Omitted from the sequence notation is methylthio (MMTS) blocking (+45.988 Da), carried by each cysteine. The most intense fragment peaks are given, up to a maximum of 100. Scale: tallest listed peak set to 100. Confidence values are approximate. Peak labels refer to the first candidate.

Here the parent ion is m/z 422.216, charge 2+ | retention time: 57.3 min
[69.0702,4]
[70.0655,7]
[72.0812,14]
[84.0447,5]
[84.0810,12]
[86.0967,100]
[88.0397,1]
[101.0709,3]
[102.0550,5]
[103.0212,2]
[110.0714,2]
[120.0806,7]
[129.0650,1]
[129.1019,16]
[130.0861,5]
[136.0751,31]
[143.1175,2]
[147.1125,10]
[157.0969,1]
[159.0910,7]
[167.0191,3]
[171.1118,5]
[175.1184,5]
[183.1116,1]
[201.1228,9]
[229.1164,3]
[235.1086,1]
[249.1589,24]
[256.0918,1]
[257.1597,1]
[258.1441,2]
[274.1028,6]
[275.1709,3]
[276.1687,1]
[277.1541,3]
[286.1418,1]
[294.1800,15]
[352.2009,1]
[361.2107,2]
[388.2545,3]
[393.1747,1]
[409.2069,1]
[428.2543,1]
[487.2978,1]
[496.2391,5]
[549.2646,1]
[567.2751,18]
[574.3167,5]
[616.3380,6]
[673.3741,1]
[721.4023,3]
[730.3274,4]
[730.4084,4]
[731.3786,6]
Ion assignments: 147.1125: y1, 294.1800: y2, 409.2069: y3, 496.2391: y4, 567.2751: y5, 277.1541: b2, 129.1019: y1-18, 130.0861: y1-17, 276.1687: y2-18, 549.2646: y5-18, 249.1589: a2, 235.1086: YA internal, 256.0918: ASD-18 internal, 274.1028: ASD internal, 84.0810: imm(K-17), 86.0967: imm(L/I), 88.0397: imm(D), 120.0806: imm(F), 136.0751: imm(Y)
Proposed sequence: LYASDFK (0.99)
Mods: none; Share of listed intensity explained: 68%; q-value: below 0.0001; Source protein: Sterol esterase 2 (YEH2, Q07950); Protein positions: 303-309; Taxon: Saccharomyces cerevisiae

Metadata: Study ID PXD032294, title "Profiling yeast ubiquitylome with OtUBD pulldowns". The analysed material came from Saccharomyces cerevisiae. Sample conditions: material: whole cell lysate, affinity pulldown eluate; medium: YPD; time: mid-exponential phase. Enzyme used for proteolysis: trypsin. Instrument of acquisition: Q Exactive.